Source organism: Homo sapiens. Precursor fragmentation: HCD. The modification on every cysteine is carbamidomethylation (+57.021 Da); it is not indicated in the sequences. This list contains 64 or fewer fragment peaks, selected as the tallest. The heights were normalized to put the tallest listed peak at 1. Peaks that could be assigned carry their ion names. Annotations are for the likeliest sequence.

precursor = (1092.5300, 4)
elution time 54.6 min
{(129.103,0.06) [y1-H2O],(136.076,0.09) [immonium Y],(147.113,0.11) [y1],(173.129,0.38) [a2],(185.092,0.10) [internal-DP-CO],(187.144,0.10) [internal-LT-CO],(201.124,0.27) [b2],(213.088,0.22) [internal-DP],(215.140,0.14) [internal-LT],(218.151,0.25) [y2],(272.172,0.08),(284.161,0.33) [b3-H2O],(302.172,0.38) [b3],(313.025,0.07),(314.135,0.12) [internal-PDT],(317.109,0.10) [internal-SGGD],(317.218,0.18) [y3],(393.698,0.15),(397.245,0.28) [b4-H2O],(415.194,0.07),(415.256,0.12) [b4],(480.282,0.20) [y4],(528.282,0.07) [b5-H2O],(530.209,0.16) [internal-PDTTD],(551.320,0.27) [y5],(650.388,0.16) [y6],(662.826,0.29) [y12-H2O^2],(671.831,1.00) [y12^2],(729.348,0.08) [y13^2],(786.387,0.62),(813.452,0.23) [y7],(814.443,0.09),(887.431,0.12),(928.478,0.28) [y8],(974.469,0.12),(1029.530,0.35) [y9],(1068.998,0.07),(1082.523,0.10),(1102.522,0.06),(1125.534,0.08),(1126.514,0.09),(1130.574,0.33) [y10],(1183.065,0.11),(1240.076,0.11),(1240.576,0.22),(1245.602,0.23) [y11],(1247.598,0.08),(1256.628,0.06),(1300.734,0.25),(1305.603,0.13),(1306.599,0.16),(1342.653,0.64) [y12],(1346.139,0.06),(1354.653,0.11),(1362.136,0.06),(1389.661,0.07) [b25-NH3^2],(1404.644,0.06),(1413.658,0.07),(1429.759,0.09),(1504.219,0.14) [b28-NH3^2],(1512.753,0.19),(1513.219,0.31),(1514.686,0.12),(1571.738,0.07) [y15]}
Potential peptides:
  SLTLMNLDNQQIIANHHMQSISFASGGDPDTTDYVAYVAK selected as M+1	uncertain
  SLTLMNLDN(+0.98)QQIIANHHMQSISFASGGDPDTTDYVAYVAK	outside chance
  SLTLMNLDNQQIIAN(+0.98)HHMQSISFASGGDPDTTDYVAYVAK	outside chance
  SLTLMN(+0.98)LDNQQIIANHHMQSISFASGGDPDTTDYVAYVAK	outside chance
Precursor neutral mass: 4366.091 Da (M+1 peak)